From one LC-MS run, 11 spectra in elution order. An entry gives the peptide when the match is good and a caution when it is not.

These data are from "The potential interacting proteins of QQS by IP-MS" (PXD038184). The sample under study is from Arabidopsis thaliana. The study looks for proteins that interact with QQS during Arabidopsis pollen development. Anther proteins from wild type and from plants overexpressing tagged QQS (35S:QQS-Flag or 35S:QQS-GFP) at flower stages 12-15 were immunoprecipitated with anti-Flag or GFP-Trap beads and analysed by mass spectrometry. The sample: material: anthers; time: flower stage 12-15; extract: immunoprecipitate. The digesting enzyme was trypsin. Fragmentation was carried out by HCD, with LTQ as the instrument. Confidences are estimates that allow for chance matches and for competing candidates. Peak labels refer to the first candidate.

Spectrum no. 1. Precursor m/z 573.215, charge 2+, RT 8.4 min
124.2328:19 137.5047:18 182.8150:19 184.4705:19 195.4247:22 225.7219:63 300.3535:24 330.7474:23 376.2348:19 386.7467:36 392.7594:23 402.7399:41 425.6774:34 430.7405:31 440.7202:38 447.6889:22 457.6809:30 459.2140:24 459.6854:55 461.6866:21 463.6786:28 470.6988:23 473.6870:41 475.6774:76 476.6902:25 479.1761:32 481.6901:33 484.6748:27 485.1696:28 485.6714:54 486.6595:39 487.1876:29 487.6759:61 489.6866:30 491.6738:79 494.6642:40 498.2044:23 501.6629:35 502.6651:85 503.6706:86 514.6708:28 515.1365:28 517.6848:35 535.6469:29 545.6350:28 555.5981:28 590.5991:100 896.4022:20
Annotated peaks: none made
Peptide: no peptide assigned

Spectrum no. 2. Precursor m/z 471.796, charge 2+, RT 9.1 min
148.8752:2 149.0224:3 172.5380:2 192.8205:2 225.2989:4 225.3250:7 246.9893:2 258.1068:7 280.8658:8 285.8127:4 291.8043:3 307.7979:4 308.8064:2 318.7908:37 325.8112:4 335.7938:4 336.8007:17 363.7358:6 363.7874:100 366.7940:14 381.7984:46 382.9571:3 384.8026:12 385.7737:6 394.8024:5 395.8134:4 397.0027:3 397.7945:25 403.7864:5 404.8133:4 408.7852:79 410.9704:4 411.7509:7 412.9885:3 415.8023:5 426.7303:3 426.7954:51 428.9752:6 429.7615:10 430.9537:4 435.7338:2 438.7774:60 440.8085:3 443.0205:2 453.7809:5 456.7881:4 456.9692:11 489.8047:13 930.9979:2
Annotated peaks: none made
Peptide: unidentified

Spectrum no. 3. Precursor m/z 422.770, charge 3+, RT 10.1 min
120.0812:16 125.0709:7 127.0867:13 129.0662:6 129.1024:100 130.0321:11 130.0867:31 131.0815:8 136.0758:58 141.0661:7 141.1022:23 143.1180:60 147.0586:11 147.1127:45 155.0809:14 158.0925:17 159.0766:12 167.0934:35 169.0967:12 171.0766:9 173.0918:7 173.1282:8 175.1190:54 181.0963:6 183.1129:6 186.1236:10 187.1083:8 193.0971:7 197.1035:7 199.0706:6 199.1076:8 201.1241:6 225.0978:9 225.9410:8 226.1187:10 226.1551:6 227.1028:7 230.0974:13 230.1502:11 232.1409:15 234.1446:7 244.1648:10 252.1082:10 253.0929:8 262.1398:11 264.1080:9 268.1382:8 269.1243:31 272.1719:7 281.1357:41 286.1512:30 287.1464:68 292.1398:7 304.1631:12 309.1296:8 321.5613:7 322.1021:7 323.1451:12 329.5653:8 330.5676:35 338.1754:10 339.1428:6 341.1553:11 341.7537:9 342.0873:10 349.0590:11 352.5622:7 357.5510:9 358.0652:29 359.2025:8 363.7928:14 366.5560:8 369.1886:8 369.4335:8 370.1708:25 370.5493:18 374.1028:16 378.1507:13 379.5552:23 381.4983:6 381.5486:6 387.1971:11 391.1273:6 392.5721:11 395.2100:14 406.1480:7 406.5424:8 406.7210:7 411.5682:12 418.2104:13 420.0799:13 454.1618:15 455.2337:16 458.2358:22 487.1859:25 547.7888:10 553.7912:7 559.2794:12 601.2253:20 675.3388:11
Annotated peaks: none made
Peptide: no peptide assigned

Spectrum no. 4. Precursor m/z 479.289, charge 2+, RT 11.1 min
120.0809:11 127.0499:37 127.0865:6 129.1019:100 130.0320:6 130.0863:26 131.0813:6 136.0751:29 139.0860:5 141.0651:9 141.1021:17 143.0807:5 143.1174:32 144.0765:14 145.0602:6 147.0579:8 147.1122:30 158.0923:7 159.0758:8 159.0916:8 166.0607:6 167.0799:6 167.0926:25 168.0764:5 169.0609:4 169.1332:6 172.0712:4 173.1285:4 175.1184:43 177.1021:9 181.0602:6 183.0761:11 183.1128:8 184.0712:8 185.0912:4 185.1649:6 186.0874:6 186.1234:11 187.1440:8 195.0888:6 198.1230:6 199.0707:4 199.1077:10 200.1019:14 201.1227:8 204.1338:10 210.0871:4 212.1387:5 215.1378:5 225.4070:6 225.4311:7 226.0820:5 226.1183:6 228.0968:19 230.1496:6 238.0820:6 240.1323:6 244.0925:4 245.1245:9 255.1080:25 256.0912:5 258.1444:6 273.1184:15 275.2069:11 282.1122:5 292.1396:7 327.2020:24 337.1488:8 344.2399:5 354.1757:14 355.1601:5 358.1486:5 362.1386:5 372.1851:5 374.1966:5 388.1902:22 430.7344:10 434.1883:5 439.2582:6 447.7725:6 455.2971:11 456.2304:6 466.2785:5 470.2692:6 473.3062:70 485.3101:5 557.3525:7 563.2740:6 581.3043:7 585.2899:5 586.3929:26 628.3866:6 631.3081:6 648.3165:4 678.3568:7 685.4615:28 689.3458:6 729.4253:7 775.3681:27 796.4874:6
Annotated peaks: none made
Peptide: no peptide assigned

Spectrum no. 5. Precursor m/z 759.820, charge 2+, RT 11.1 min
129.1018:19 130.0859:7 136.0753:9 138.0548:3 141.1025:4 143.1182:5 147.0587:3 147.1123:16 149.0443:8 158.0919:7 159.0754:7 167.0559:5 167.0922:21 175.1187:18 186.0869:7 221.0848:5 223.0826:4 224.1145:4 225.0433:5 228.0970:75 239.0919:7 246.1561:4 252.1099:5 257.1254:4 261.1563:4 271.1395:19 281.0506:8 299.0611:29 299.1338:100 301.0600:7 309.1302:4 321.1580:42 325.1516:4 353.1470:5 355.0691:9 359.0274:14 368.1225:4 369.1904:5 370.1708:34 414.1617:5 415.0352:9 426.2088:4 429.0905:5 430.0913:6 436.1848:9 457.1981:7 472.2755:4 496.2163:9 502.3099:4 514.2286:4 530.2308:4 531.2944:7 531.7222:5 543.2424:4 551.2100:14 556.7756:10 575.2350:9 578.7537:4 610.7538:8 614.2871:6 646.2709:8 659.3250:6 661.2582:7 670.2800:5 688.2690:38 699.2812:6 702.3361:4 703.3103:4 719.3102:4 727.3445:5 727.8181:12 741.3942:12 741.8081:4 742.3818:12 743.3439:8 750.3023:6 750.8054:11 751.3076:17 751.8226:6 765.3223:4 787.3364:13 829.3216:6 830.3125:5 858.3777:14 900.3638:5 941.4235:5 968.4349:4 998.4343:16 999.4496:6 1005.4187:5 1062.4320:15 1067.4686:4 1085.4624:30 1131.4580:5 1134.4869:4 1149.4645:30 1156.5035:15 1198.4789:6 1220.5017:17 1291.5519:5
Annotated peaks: none made
Peptide: unidentified

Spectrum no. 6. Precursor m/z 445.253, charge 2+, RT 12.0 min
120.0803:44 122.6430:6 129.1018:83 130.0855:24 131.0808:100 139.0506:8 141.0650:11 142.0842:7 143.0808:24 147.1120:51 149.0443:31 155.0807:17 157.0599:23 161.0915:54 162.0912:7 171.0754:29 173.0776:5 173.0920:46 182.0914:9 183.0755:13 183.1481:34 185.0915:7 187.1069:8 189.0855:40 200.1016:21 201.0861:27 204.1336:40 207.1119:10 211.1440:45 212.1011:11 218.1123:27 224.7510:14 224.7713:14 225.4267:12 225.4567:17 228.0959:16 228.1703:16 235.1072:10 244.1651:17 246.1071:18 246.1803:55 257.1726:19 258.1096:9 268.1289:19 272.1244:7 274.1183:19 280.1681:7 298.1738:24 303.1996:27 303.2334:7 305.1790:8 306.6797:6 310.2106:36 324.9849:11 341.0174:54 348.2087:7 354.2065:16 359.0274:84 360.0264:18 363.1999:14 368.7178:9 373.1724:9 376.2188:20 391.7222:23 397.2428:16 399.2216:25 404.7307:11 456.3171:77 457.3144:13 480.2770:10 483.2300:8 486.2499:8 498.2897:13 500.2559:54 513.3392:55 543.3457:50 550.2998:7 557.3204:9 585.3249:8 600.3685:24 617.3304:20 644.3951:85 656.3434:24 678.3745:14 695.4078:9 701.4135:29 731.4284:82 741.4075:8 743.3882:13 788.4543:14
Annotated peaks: 147.1120: y1 +K | 244.1651: y2 +P | 644.3951: y6 | 701.4135: y7 +G | 788.4543: y8 +S | 189.0855: b2 +TS | 246.1071: b3 +G | 743.3882: b8 | 129.1018: y1-18 | 130.0855: y1-17 | 171.0754: b2-18 | 228.0959: b3-18 | 161.0915: a2 | 218.1123: a3
Peptide: TSGIISSPK - weak, 55%

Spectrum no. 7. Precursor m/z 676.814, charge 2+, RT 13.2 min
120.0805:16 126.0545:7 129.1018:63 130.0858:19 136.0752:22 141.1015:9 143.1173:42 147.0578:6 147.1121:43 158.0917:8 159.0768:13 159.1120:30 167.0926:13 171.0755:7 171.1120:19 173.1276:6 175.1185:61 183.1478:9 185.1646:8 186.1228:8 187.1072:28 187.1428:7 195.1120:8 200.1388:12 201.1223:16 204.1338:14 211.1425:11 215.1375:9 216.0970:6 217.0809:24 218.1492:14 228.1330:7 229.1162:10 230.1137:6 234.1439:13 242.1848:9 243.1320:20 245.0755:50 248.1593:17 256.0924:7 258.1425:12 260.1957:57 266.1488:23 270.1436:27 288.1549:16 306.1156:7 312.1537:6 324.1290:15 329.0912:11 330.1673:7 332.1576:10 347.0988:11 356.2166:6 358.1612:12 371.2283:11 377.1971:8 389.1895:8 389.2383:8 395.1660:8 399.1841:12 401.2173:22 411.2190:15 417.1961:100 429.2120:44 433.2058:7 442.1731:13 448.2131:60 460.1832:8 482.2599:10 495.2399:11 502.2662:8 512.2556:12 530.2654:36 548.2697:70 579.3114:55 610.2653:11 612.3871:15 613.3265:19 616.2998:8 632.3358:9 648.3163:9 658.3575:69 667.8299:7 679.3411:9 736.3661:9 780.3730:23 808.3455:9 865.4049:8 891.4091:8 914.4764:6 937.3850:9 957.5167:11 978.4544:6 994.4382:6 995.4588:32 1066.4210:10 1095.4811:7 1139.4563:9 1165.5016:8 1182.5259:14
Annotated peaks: 147.1121: y1 +K | 234.1439: y2 +S | 495.2399: y5 +SSS | 610.2653: y6 +D | 780.3730: y8 +GI | 995.4588: y10 +SQ | 245.0755: b2 +DE | 358.1612: b3 +I | 129.1018: y1-18 | 130.0858: y1-17 | 891.4091: y9-17 | 217.0809: a2 | 330.1673: a3
Peptide: DEISQGIDSSSSK - strong, 90%
Further peaks fit a co-eluting peptide: SVVEEC(+57.02)GEDISK/2 at m/z 676.31, with 187.1072: b2 | 648.3163: y6 | 808.3455: y7 | 937.3850: y8 | 1165.5016: y10

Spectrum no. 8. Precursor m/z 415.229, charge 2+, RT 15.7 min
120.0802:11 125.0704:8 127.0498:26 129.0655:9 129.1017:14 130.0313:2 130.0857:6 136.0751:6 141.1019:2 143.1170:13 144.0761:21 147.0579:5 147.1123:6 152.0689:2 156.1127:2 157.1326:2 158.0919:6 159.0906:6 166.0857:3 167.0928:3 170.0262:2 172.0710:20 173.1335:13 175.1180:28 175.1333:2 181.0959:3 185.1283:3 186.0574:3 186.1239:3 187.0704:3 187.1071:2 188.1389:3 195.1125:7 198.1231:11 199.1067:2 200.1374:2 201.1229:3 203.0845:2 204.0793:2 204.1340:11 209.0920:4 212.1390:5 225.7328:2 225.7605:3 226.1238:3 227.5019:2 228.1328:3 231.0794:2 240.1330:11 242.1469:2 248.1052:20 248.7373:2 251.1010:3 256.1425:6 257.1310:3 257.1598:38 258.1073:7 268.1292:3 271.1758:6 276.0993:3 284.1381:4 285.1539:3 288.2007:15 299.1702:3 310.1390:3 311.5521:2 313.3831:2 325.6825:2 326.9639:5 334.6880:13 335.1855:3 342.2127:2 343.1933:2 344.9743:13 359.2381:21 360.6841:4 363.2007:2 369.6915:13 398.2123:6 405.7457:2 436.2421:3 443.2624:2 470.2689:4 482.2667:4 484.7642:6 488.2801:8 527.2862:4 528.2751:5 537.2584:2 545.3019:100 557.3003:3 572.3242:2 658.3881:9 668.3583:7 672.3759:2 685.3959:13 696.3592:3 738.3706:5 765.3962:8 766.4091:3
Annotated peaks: 175.1180: y1 +R | 288.2007: y2 +L | 359.2381: y3 +A | 545.3019: y5 +EG | 658.3881: y6 +L | 172.0710: b2 +GN | 285.1539: b3 +L | 158.0919: y1-17 | 271.1758: y2-17 | 342.2127: y3-17 | 527.2862: y5-18 | 528.2751: y5-17 | 268.1292: b3-17 | 144.0761: a2 | 257.1598: a3 | 242.1469: int. GAL | 258.1073: int. EGA
Peptide: GNLEGALR - very weak, 35% or GNLGEALR - very weak, 15%

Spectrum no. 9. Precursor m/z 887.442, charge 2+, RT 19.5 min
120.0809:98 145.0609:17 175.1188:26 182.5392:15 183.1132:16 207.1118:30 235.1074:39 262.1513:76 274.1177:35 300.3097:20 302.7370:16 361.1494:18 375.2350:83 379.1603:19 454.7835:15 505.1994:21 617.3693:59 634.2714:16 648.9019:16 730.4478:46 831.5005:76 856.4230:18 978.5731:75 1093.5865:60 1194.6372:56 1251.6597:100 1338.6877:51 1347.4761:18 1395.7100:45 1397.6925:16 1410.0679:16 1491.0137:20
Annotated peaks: none made
Peptide: unassigned

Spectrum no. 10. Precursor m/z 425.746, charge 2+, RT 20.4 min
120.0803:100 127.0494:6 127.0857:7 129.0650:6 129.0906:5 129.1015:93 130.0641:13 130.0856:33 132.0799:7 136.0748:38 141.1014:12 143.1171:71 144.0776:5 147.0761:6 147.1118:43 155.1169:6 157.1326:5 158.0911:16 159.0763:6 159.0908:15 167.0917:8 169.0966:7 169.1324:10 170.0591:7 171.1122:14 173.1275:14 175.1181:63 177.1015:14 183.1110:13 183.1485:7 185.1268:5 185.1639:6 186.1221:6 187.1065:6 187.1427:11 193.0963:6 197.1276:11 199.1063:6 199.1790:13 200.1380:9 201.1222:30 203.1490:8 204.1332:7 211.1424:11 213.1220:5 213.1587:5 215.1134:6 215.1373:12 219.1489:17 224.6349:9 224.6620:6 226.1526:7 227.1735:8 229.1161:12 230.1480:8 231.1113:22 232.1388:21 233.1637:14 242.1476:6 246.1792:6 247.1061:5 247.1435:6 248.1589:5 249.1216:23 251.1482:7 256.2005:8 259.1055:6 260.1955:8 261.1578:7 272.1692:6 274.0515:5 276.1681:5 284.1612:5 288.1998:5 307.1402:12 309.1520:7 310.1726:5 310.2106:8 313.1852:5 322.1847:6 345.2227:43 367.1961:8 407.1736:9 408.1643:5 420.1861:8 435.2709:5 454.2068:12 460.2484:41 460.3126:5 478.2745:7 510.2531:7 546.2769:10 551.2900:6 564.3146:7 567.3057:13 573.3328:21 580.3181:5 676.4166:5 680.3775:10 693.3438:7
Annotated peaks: 147.1118: y1 +K | 260.1955: y2 +L | 226.1526: b2 +KP | 313.1852: b3 +S | 460.2484: b4 +F | 129.1015: y1-18 | 130.0856: y1-17 | 120.0803: immonium F
Peptide: KPSFMLK - very weak, 30% or AVLIFC(+57.02)K - very weak, 25%

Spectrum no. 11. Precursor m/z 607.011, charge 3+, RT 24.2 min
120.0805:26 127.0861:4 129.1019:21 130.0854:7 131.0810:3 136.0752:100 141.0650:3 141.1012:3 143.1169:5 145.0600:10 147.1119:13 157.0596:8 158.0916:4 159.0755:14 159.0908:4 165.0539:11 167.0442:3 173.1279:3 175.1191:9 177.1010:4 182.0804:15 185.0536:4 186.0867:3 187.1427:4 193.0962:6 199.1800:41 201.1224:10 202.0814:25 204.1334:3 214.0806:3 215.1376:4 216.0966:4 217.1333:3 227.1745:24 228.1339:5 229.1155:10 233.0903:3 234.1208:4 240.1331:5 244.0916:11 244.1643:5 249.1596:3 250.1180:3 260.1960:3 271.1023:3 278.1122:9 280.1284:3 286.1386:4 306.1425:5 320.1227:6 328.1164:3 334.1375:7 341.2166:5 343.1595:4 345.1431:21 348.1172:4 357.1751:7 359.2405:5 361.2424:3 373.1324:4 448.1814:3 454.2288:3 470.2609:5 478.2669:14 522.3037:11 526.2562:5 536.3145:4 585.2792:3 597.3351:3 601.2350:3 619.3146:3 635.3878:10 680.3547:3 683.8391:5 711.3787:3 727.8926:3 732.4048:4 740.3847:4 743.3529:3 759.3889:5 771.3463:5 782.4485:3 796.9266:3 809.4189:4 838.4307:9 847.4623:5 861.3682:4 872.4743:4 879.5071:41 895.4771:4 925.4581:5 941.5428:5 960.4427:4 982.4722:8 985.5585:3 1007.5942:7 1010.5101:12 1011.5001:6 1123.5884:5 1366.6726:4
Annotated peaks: 147.1119: y1 +K | 478.2669: y4 +PFS | 895.4771: y8 | 1010.5101: y9 +D | 1123.5884: y10 +I | 1366.6726: y12 +NE | 683.8391: y12^2 | 740.3847: y13^2 +I | 796.9266: y14^2 +L | 227.1745: b2 +II | 129.1019: y1-18 | 130.0854: y1-17 | 199.1800: a2 | 341.2166: int. LIN | 357.1751: int. INE | 470.2609: int. LINE | 120.0805: immonium F
Peptide: IILINEIDSTTKPFSK - very strong, 99%